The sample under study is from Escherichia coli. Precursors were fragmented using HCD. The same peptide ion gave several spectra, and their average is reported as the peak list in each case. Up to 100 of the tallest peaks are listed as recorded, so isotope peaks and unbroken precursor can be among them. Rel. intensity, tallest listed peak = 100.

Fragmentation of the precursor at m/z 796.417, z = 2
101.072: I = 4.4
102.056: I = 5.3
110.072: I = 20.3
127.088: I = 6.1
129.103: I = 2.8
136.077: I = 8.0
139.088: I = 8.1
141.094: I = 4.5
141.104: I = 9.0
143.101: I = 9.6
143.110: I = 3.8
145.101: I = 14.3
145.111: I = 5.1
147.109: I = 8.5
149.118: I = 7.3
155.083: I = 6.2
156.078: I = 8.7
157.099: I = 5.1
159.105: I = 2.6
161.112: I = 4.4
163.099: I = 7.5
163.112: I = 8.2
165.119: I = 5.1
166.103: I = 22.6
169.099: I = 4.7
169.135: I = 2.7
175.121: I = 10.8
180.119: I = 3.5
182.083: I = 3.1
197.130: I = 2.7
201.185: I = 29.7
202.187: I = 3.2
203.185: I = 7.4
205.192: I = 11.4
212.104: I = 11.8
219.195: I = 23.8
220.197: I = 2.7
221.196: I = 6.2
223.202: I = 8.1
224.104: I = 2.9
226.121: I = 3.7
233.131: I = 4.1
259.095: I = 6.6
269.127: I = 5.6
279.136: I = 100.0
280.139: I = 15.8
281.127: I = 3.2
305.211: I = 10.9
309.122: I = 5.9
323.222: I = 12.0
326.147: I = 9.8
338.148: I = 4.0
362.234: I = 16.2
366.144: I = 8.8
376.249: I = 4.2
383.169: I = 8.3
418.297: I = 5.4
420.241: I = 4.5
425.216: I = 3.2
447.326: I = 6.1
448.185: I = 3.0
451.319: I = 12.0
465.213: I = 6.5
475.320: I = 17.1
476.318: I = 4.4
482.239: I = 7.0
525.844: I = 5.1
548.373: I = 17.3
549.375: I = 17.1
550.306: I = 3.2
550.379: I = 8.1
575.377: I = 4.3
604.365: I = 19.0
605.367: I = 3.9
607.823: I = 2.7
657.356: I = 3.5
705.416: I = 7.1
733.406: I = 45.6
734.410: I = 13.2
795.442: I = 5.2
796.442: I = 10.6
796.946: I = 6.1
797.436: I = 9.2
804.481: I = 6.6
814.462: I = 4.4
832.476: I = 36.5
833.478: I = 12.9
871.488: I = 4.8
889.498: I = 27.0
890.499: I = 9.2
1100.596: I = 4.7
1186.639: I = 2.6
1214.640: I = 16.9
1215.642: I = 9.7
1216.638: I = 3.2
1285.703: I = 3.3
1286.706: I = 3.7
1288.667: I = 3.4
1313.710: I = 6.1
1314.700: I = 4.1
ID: [iTRAQ8plex]-GIEEVGPNNVPY
Probability: 99%
Modified residues: an iTRAQ 8-plex tag on the N-terminus
Formula: C64[13C]7H110N17[15N]O23
Theoretical neutral mass: 1590.8196 Da
Matched intensity: 48%
Bond coverage: 10 of 11
Source protein: Tryptophanase (tnaA, P0A853)
Location: 179-190
Organism: Escherichia coli
Labelled peaks: 279.136 -> y2, 733.406 -> b4, 832.476 -> b5, 889.498 -> b6, 604.365 -> b3, 475.320 -> b2, 1214.640 -> b9, 362.234 -> b1, 280.139 -> y2 isotope, 734.410 -> b4 isotope, 833.478 -> b5 isotope, 305.211 -> cleaved tag, 326.147 -> internal PNN, 1215.642 -> b9 isotope, 890.499 -> b6 isotope, 383.169 -> internal GPNN, 136.077 -> immonium Y, 705.416 -> a4, 804.481 -> a5, 447.326 -> a2, 1313.710 -> b10, 269.127 -> internal GPN, 102.056 -> immonium E, 871.488 -> b6-H2O, 1100.596 -> b8, 476.318 -> b2 isotope, 814.462 -> b5-H2O, 1314.700 -> b10 isotope, 605.367 -> b3 isotope, 1286.706 -> a10 isotope, 1285.703 -> a10, 1216.638 -> b9 2nd isotope, 425.216 -> internal PNNV, 182.083 -> y1, 1186.639 -> a9